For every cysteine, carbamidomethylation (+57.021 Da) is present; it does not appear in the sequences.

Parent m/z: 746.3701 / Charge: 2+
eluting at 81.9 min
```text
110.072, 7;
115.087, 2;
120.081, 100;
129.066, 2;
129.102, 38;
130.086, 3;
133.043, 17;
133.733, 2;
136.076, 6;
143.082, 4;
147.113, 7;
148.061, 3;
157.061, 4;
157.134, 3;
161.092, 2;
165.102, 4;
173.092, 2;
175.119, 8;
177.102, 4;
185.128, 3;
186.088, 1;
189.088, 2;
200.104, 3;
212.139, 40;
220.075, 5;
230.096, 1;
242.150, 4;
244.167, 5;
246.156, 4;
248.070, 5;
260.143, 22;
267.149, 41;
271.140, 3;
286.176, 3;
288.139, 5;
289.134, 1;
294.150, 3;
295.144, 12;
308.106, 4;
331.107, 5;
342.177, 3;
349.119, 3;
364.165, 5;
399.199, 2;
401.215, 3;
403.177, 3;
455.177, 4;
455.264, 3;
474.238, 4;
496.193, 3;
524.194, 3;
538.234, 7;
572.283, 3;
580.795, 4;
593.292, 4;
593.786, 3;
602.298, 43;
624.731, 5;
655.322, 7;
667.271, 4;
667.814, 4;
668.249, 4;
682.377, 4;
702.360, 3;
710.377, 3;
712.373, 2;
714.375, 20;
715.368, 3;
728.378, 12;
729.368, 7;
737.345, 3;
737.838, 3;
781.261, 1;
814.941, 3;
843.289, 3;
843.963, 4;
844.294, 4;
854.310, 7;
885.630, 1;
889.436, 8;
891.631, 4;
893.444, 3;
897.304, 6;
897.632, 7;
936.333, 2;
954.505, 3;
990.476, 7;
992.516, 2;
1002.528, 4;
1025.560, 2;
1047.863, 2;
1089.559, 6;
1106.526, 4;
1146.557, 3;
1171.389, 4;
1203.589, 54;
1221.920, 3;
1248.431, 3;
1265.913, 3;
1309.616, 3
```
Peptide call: KCNPVLLEPM[+15.9949]M[+15.9949]K [99%]
Modified residues: oxidation on M10 and oxidation on M11
Chemical formula: C63H110N16O19S3
Calculated monoisotopic mass: 1490.7295 Da
Share of listed intensity explained: 32%
Bond coverage: 9 of 11
Residues the ladder does not order: K1-C2, P9-M10
Peaks accounted for:
ion	m/z
y1-H2O	129.102
y1-NH3	130.086
immonium C(cam)	133.043
y1	147.113
b2	289.134
y2	294.150
b3	403.177
y4-CH4SO	474.238
y4	538.234
y10-H2O^2	593.292
y10-NH3^2	593.786
y10^2	602.298
y5	667.271
b6	712.373
precursor-CH4SO^2	714.375
y7	893.444
b8	954.505
y8	992.516
y9-CH4SO	1025.560
y9	1089.559
y10	1203.589

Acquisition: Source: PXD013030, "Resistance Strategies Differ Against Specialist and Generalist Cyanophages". The sample: organism: Synechococcus; treatment: cyanophage infection. Cleavage enzyme: trypsin. Instrument: Q Exactive; fragmentation: HCD.